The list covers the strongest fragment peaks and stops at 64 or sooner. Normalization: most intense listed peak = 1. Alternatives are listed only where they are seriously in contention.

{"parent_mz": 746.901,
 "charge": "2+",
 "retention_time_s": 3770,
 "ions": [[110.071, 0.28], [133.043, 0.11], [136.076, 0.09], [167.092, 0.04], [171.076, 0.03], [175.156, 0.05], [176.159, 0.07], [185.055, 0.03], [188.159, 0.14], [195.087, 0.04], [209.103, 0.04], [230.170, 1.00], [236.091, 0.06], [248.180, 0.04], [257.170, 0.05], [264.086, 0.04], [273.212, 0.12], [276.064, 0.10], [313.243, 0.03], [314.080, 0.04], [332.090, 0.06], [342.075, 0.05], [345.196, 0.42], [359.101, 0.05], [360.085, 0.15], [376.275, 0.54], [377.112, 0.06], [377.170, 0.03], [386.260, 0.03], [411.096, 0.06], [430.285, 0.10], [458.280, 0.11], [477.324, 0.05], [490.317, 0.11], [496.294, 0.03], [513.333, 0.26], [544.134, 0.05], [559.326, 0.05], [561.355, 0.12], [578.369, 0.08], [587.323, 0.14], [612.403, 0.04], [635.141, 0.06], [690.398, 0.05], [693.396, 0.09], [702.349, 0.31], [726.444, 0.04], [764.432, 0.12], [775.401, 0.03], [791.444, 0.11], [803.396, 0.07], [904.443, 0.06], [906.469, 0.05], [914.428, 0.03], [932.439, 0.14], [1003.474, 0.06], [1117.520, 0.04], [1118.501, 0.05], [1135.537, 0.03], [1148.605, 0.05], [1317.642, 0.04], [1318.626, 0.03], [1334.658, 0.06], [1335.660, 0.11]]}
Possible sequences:
- [TMT6plex]-DLEDTEANK[TMT6plex] - 99%
PTMs: a TMT 6/10/11-plex tag on the N-terminus and a TMT 6/10/11-plex tag on K9 | Bond coverage: 8 of 8 | Protein match: Structural maintenance of chromosomes protein 3 (SMC3, Q9UQE7) | Position in protein: 419-427 | Measured neutral mass: 1491.787 Da | Order not shown by the fragments: none
Explained peaks:
ion	m/z
y1	376.275
y2	490.317
y3	561.355
y4	690.398
y5	791.444
y6	906.469
y8	1148.605
b1	345.196
b2	458.280
b3	587.323
b4	702.349
b5	803.396
b6	932.439
b7	1003.474
b8	1117.520
b6-18	914.428
a2	430.285
a3	559.326
a5	775.401
a6	904.443
intact tag	230.170

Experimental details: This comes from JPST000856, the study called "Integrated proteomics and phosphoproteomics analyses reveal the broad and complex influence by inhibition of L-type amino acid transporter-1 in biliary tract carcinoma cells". organism=Homo sapiens. Experimental condition: strain: KKU-100; material: biliary tract cancer cells; extract: whole proteome. The protein sample was treated with trypsin for digestion. MS instrument: Q Exactive.